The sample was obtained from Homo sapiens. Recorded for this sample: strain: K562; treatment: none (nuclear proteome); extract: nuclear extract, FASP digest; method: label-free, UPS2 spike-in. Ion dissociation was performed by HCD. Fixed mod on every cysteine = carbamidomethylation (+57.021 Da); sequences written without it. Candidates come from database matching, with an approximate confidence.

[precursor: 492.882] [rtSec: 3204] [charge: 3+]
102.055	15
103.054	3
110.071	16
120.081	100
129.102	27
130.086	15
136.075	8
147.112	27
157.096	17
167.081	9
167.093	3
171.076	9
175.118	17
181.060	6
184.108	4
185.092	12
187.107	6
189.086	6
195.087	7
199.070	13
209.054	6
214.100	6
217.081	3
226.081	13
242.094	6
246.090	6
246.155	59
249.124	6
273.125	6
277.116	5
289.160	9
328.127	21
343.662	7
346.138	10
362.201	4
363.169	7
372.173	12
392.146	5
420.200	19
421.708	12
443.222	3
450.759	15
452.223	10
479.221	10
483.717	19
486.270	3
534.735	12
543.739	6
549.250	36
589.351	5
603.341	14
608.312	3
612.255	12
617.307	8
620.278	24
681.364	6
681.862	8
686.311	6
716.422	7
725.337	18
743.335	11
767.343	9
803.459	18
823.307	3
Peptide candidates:
- ENFEDVGHSTDAR | 99%
PTMs: none; Elemental formula: C60H89N19O25; Protein: Cytochrome b5 (CYB5A, P00167); Residues: 61-73; Species: Homo sapiens; Measured neutral mass: 1475.624 Da; Residues the ladder does not order: E1-F3, H8-D11
Fragment matches: a(1) at 102.055; immonium H at 110.071; immonium F at 120.081; y(1) at 175.118; b(2)-H2O at 226.081; y(2) at 246.155; y(6) 2+ at 343.662; a(3) at 363.169; y(7) 2+ at 372.173; FED internal at 392.146; y(8) 2+ at 421.708; y(9) 2+ at 479.221; y(10)-H2O 2+ at 534.735; y(10) 2+ at 543.739; y(6) at 686.311; y(7) at 743.335